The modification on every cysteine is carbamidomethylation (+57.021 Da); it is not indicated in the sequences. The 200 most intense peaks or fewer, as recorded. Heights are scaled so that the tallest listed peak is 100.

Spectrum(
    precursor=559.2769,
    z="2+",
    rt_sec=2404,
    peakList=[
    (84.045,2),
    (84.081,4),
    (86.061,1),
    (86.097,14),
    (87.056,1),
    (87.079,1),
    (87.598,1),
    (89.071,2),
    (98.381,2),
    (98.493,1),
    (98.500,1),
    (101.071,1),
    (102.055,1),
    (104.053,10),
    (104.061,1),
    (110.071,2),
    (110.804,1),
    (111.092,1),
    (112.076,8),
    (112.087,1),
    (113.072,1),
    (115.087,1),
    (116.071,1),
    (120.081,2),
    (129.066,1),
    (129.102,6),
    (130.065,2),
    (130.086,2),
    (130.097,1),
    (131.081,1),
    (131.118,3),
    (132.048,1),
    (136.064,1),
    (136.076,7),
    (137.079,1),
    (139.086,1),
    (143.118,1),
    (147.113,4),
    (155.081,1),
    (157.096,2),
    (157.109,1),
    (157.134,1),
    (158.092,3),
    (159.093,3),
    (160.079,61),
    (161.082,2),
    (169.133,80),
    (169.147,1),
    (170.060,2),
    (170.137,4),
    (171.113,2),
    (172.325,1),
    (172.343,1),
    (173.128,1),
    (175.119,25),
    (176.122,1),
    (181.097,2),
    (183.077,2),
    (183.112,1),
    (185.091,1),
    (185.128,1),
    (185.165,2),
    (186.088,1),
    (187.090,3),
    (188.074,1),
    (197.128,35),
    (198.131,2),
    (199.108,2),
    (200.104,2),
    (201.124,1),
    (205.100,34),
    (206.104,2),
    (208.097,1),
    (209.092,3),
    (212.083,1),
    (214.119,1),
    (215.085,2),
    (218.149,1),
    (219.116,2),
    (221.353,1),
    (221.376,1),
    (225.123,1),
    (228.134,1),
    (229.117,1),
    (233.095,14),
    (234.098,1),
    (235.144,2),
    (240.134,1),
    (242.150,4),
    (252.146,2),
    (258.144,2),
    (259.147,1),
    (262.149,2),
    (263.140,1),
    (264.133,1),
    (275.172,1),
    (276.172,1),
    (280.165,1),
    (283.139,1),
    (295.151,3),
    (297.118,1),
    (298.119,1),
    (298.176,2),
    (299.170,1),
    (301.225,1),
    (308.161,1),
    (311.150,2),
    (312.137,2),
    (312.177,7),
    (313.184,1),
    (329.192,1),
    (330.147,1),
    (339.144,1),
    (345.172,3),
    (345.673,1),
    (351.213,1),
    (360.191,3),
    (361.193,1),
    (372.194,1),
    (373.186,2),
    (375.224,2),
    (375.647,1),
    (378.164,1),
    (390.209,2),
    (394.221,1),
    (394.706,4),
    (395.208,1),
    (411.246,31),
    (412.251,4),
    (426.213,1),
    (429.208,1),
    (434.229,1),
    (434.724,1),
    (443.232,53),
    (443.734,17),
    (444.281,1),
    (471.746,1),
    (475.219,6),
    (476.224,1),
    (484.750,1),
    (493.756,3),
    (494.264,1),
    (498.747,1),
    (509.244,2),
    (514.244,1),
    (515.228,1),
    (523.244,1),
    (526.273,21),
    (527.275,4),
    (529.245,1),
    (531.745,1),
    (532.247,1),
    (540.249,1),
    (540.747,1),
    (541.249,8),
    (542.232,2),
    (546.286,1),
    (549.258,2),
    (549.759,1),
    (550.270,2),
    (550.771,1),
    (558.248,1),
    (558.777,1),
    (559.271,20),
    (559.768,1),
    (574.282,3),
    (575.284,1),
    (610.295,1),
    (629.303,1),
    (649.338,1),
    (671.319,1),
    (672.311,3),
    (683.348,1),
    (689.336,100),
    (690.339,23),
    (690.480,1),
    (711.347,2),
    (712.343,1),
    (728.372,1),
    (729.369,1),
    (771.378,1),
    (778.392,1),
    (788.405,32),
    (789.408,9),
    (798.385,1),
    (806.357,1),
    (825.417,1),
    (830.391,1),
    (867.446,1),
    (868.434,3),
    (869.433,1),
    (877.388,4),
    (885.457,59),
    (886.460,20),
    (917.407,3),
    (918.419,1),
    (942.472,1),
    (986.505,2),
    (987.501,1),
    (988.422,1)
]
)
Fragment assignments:
  175.119 y1 +R
  312.177 y2 +H
  411.246 y3 +V
  526.273 y4 +D
  689.336 y5 +Y
  345.172 y5++
  788.405 y6 +V
  394.706 y6++
  885.457 y7 +P
  443.232 y7++
  986.505 y8 +T
  493.756 y8++
  233.095 b2 +MT
  330.147 b3 +P
  157.109 y1-H2O
  158.092 y1-NH3
  295.151 y2-NH3
  394.221 y3-NH3
  509.244 y4-NH3
  671.319 y5-H2O
  672.311 y5-NH3
  771.378 y6-NH3
  867.446 y7-H2O
  868.434 y7-NH3
  434.229 y7-H2O++
  434.724 y7-NH3++
  484.750 y8-H2O++
  215.085 b2-H2O
  312.137 b3-H2O
  205.100 a2
  550.270 p-H2O++
  169.133 int. PV-CO
  171.113 int. TP-CO
  181.097 int. TP-H2O
  197.128 int. PV
  199.108 int. TP
  235.144 int. VY-CO
  263.140 int. VY
  280.165 int. TPV-H2O
  298.176 int. TPV
  360.191 int. PVY
  378.164 int. VYD
  475.219 int. PVYD
  515.228 int. YDVH
  711.347 int. PVYDVH
  104.053 imm(M)
  110.071 imm(H)
  112.087 imm(R-NH3)
  136.076 imm(Y)
  137.079 imm(Y) isotope
  170.137 int. PV-CO isotope
  176.122 y1 isotope
  198.131 int. PV isotope
  206.104 a2 isotope
  234.098 b2 isotope
  313.184 y2 isotope
  345.673 y5++ isotope
  361.193 int. PVY isotope
  395.208 y6++ isotope
  412.251 y3 isotope
  443.734 y7++ isotope
  476.224 int. PVYD isotope
  527.275 y4 isotope
  550.771 p-H2O++ isotope
  690.339 y5 isotope
  789.408 y6 isotope
  869.433 y7-NH3 isotope
  886.460 y7 isotope
  987.501 y8 isotope
Best candidate: MTPVYDVHR
Reliability: 99%
Formula: C49H76N14O14S
Monoisotopic mass: 1116.5386 Da
From protein: Peptidase family M49 (PBR_0117, D8DXT4)
Residues: 617-625
Protein's organism: Segatella baroniae
Precursor neutral mass: 1116.539 Da
Residues the ladder does not order: none

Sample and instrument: Taxon: Segatella baroniae B14. Sample details: strain: B14; material: cells; medium: M2-B. Enzymatic digestion was performed using trypsin. Mass spectrometer: Q Exactive HF. Fragmentation method: HCD.